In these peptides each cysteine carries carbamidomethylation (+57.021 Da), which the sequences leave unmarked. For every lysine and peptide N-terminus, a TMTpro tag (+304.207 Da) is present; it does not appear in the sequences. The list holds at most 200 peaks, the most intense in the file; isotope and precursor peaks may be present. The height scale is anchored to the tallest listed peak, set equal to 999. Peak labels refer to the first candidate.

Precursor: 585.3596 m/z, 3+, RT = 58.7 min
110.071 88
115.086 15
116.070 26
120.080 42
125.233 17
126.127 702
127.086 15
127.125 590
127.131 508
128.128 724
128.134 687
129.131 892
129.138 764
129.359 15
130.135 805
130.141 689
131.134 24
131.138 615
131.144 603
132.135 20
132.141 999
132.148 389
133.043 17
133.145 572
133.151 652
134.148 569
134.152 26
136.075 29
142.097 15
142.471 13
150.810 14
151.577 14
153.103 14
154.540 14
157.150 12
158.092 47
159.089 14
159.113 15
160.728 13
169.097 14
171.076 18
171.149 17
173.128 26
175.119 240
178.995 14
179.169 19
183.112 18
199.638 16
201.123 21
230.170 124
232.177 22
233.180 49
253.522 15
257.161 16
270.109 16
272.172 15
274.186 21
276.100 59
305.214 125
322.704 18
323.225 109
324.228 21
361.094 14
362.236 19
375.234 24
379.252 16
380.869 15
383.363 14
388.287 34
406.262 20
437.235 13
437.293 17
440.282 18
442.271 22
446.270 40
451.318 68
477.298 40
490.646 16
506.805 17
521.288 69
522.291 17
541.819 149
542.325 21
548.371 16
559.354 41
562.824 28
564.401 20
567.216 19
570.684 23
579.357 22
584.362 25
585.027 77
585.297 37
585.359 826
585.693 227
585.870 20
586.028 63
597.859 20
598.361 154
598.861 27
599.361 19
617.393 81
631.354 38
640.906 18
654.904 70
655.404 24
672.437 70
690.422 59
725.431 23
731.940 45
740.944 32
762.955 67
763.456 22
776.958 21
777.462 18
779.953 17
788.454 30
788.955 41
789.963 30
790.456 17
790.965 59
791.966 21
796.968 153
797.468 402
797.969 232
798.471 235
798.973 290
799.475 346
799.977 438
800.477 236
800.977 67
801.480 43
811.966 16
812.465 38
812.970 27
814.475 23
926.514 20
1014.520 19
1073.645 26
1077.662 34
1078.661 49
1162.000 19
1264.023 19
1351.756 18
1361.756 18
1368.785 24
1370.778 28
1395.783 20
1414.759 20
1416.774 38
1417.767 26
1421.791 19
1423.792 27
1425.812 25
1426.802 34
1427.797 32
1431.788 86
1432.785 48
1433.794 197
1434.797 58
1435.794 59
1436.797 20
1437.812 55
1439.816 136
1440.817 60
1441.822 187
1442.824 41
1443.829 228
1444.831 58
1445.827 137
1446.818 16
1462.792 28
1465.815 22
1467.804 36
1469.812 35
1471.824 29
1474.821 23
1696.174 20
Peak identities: y1 (175.119), y2 (274.186), y3 (375.234), y4 (446.270), y5 (559.354), y6 (672.437), y8²⁺ (617.393), b1 (406.262), b2 (521.288), b3²⁺ (477.298), b4²⁺ (541.819), b5²⁺ (598.361), b6²⁺ (654.904), b7²⁺ (690.422), b8²⁺ (740.944), y1-NH3 (158.092), y2-NH3 (257.161), b8-H2O²⁺ (731.940), prec-H2O³⁺ (579.357), prec³⁺ (585.359), int. DKEL (790.456), intact tag (305.214), reporter ion (126.127), reporter ion (127.125), reporter ion (127.131), reporter ion (128.128), reporter ion (128.134), reporter ion (129.131), reporter ion (129.138), reporter ion (130.135), reporter ion (130.141), reporter ion (131.134), reporter ion (131.138), reporter ion (131.144), reporter ion (132.135), reporter ion (132.141), reporter ion (132.148), reporter ion (133.145), reporter ion (133.151), reporter ion (134.148), reporter ion (134.152), b2 isotope (522.291), b4²⁺ isotope (542.325), prec³⁺ isotope (585.693), prec³⁺ 2nd isotope (586.028), b5²⁺ isotope (598.861), b5²⁺ 2nd isotope (599.361), b6²⁺ isotope (655.404)
Match: TDKELIATVR
Estimated probability: 99%
Formula: C65[13C]14H138N16[15N]4O23; Calculated monoisotopic mass: 1753.0595 Da; Error: -1.4 ppm; Matched intensity: 67%; Cleavages seen: 9 of 9; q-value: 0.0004; Species: Homo sapiens; Residues the ladder does not order: none

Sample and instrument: Sample from Homo sapiens. The peptides come from proteins digested with trypsin. The fragmentation method was HCD, and the measurements were made on Orbitrap Exploris 480.